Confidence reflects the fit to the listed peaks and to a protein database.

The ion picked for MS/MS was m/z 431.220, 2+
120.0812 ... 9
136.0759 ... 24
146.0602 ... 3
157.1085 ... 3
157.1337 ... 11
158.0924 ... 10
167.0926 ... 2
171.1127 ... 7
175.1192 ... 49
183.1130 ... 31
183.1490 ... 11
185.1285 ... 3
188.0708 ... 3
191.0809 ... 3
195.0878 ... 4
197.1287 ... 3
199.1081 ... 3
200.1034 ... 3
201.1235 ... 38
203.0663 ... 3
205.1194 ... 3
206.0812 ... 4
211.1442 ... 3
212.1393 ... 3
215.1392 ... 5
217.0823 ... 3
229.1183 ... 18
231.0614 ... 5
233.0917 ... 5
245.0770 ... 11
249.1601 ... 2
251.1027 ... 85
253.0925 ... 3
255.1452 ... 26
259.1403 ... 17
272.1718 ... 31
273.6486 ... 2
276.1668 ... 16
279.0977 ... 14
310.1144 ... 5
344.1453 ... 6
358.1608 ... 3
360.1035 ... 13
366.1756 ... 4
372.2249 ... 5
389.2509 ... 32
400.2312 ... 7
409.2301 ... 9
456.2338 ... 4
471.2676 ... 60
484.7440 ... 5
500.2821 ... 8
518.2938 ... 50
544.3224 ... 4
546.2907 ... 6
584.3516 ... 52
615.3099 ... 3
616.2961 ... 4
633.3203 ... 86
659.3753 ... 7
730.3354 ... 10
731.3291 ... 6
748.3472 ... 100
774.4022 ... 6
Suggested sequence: LDDELTR
Posterior probability: 0.99
Chemical formula: C35H60N10O15
Calculated monoisotopic mass: 860.4240 Da
Share of listed intensity explained: 51%
Bond coverage: 6 of 6
Protein's organism: Salpingoeca rosetta
Measured neutral mass: 860.425 Da
Stretches of unproven order: none
Assigned peaks:
157.11 → y1-H2O
158.09 → y1-NH3
175.12 → y1
197.13 → LT-H2O internal
201.12 → a2
203.07 → DD-CO internal
215.14 → LT internal
217.08 → DE-CO internal
229.12 → b2
231.06 → DD internal
245.08 → DE internal
259.14 → y2-NH3
276.17 → y2
344.15 → b3
358.16 → DEL internal
360.10 → DDE internal
372.22 → y3-NH3
389.25 → y3
500.28 → y4-H2O
518.29 → y4
615.31 → y5-H2O
616.30 → y5-NH3
633.32 → y5
730.34 → y6-H2O
748.35 → y6

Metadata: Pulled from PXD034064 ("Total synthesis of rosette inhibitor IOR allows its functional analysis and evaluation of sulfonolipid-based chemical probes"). Proteolytic enzyme: trypsin.